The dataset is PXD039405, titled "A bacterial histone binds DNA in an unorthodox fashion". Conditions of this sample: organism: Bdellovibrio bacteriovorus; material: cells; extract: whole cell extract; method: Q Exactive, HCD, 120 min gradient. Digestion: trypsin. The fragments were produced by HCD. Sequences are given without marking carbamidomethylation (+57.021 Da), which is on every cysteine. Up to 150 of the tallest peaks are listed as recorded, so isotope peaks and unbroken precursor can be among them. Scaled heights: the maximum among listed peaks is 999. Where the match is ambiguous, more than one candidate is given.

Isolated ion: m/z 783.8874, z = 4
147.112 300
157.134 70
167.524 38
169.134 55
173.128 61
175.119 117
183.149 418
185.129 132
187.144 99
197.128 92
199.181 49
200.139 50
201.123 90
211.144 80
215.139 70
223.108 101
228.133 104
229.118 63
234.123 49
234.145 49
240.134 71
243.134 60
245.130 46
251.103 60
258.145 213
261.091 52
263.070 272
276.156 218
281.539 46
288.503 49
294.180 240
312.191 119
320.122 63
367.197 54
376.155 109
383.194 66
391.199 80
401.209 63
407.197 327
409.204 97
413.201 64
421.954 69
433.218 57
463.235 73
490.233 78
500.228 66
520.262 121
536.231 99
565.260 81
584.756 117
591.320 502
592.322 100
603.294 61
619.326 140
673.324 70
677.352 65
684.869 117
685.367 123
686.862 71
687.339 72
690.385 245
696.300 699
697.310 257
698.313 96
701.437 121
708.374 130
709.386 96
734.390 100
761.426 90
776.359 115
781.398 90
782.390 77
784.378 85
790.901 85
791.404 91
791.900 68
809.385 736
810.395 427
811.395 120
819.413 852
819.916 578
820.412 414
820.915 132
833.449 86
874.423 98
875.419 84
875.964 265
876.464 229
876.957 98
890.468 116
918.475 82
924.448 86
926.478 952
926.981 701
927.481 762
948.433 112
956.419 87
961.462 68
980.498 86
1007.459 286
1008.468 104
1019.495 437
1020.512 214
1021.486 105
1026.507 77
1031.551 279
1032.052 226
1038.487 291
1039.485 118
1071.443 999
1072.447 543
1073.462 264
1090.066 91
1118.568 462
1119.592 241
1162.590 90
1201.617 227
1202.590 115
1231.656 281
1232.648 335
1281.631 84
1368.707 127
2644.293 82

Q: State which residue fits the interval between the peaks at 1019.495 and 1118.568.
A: Difference 99.073, in line with valine (V) (residue mass 99.068).

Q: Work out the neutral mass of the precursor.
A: Taking the proton mass 1.00728 off the m/z and then multiplying by 4 gives 3131.520 Da.

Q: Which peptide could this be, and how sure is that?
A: KYESGMIM(ox)DPITLGPDHLVEEAVALMEK - 99%

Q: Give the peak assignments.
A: y_1 at 147.112; int AL-CO at 157.134; int PI-CO at 183.149; int AL at 185.129; int IT-CO at 187.144; int IT-H2O at 197.128; int VE-CO at 201.123; int PI at 211.144; int IT at 215.139; int VE at 229.118; int MI at 245.130; y_2-H2O at 258.145; int ME at 261.091; int M(ox)D at 263.070; y_2 at 276.156; int PIT-H2O at 294.180; int PIT at 312.191; int IM(ox)D at 376.155; int LGPD at 383.194; y_3 at 407.197; b_4-H2O at 490.233; b_9++ at 536.231; b_5 at 565.260; b_10++ at 584.756; y_5 at 591.320; y_5 13C at 592.322; y_12++ at 684.869; y_12++ 13C at 685.367; y_6 at 690.385; b_6 at 696.300; y_7 at 761.426; y_14++ at 790.901; y_14++ 13C at 791.404; y_14++ 13C2 at 791.900; b_7 at 809.385; b_7 13C at 810.395; b_7 13C2 at 811.395; y_15++ at 819.413; y_15++ 13C at 819.916; y_15++ 13C2 at 820.412; y_15++ 13C3 at 820.915; y_16++ at 875.964; y_16++ 13C at 876.464; y_8 at 890.468; y_17++ at 926.478; y_17++ 13C at 926.981; y_17++ 13C2 at 927.481; b_8 at 956.419; y_9 at 1019.495; y_19++ at 1031.551; y_19++ 13C at 1032.052; b_9 at 1071.443; b_9 13C at 1072.447; y_10 at 1118.568; y_21++ at 1162.590; y_11 at 1231.656; y_12 at 1368.707

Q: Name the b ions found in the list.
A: b5, b6, b7, b8, b9 and b10.